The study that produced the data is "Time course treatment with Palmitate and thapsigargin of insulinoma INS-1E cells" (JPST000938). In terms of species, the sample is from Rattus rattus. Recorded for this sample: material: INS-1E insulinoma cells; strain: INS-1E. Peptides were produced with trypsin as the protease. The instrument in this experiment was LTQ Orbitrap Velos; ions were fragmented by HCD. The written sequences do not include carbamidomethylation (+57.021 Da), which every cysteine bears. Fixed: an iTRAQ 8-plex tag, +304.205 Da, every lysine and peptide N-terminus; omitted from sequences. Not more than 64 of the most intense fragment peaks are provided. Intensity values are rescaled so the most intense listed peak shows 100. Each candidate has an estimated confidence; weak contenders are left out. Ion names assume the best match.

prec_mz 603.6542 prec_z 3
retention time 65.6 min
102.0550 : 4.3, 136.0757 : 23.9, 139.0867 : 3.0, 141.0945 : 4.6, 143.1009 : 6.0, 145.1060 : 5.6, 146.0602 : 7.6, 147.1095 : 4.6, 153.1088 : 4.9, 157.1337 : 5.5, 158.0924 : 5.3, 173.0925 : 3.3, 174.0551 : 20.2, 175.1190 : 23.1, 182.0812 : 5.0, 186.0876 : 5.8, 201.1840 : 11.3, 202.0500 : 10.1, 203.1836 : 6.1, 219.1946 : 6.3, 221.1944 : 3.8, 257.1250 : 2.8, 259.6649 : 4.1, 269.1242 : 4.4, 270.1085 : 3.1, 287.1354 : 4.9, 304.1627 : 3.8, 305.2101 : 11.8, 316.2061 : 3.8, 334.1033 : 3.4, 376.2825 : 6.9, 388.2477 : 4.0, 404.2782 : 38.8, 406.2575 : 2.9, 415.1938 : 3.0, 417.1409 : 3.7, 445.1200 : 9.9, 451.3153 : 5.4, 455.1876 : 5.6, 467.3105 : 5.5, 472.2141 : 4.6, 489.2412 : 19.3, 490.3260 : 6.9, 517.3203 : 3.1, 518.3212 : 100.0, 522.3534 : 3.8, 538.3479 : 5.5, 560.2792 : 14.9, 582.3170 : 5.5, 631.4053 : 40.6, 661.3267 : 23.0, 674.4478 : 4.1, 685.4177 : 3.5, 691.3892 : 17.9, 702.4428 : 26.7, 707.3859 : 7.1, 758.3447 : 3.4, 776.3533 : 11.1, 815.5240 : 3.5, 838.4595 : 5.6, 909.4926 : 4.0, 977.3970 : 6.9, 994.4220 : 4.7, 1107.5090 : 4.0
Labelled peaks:
102.06 → imm E
158.09 → y1-NH3
173.09 → int TA
175.12 → y1
186.09 → int GQ
257.13 → int AGQ
287.14 → y2-NH3
304.16 → y2
305.21 → whole tag
334.10 → int W(+31.99)D
376.28 → a1
404.28 → b1
415.19 → y3-NH3
472.21 → y4-NH3
489.24 → y4
490.33 → a2
518.32 → b2
560.28 → y5
631.41 → b3
661.33 → y6
674.45 → a4
685.42 → b4-NH3
702.44 → b4
758.34 → y7-H2O
776.35 → y7
815.52 → b5
977.40 → y8-NH3
994.42 → y8
1107.51 → y9
Possible sequences:
1) VNLAIW(+31.99)DTAGQER	probable
Error: +2.0 ppm; Share of listed intensity explained: 63%; Cleavages seen: 11 of 12; Observed mass: 1807.941 Da; Stretches of unproven order: G10-Q11